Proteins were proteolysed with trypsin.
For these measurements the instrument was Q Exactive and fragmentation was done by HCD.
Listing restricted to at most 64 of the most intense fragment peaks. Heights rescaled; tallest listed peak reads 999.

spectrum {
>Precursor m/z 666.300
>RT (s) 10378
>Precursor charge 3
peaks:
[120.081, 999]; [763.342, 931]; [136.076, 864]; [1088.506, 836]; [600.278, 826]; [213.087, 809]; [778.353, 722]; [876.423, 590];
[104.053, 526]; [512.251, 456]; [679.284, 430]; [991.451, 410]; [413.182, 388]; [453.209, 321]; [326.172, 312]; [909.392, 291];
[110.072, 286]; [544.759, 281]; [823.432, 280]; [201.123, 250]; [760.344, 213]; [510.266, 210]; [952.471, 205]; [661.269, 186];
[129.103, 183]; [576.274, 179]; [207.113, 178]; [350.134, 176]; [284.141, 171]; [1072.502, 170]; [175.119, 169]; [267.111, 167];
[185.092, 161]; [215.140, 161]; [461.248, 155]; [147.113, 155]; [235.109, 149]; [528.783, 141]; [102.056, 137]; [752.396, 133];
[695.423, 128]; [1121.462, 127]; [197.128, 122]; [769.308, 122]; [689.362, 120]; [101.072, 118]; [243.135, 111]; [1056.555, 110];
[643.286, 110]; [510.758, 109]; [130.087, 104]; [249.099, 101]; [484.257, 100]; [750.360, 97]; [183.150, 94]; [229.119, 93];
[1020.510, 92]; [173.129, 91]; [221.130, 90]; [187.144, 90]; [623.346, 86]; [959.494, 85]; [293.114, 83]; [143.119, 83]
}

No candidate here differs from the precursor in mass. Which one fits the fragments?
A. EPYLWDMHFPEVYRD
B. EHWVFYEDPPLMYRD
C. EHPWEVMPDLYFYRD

Chosen: C (EHPWEVMPDLYFYRD). Looking at matched b and y ions, we get 1 for A, 2 for B and 11 for C.

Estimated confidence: secure, 99%
Fragment assignments:
453.21	y3
600.28	y4
763.34	y5
876.42	y6
991.45	y7
1088.51	y8
544.76	y8 2+
267.11	b2
679.28	b5
778.35	b6
909.39	b7
249.10	b2-H2O
661.27	b5-H2O
760.34	b6-H2O
102.06	a1
750.36	a6
185.09	int(PD-CO)
201.12	int(EV-CO)
213.09	int(PD)
229.12	int(EV)
284.14	int(PW)
326.17	int(PDL)
413.18	int(PWE)
512.25	int(PWEV)
104.05	imm. M
110.07	imm. H
120.08	imm. F
136.08	imm. Y